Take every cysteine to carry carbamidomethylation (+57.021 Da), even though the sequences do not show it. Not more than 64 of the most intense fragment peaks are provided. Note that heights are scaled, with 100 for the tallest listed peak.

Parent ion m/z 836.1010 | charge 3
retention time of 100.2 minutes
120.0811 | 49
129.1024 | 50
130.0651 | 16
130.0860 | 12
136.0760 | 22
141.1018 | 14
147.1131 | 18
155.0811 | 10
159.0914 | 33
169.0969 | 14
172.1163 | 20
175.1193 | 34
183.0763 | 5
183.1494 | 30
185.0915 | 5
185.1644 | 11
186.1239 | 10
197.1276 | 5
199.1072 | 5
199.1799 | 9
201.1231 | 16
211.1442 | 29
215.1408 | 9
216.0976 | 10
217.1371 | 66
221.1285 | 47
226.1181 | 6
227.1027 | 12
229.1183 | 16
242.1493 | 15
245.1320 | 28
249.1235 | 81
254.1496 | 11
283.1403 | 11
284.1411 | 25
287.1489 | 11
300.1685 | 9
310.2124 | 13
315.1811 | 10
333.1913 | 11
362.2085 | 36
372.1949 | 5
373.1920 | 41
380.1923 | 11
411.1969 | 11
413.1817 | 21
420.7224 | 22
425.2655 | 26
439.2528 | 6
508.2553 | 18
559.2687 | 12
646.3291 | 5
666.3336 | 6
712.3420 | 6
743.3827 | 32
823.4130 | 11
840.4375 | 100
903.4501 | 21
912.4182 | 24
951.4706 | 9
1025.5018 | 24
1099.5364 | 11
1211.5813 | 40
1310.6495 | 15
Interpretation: MIQWKPWEPLVEEPPANQWK
Posterior probability: 99%
Elemental formula: C119H172N28O30S
Backbone bonds with an ion: 9 of 19
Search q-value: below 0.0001
Protein match: NADH dehydrogenase [ubiquinone] 1 alpha subcomplex subunit 5 (NDUFA5, A0ABI7W182)
Location: 94-113
Protein's organism: Felis catus
Observed mass: 2505.281 Da
Order taken from the database: M1-I2, K5-E8, P9-E13, A16-Q18
Peak assignments: y(1)-H2O 129.1024, y(1)-NH3 130.0860, y(1) 147.1131, imm. W 159.0914, a(2) 217.1371, b(2) 245.1320, int(PAN) 283.1403, int(PLV) 310.2124, y(2)-H2O 315.1811, y(2) 333.1913, y(6)++ 372.1949, b(3) 373.1920, int(PPAN) 380.1923, int(PANQ) 411.1969, int(PWE) 413.1817, y(7)++ 420.7224, int(EPLV) 439.2528, b(4) 559.2687, y(5) 646.3291, y(6) 743.3827, y(7)-NH3 823.4130, y(7) 840.4375, y(8)-H2O 951.4706, b(8) 1099.5364
Probably co-isolated: TFLVWINEEDHLR/2 at m/z 836.42, with y(1) 175.1193, b(2) 249.1235, b(3) 362.2085, y(7) 912.4182, y(8) 1025.5018, y(9) 1211.5813, y(10) 1310.6495

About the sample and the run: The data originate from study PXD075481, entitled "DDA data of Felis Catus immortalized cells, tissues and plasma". Derived from Felis catus. Experimental condition: material: brain tissue; health: healthy. Protease for the digest: trypsin. The peptide ions were fragmented by HCD; the mass spectrometer was Q Exactive HF.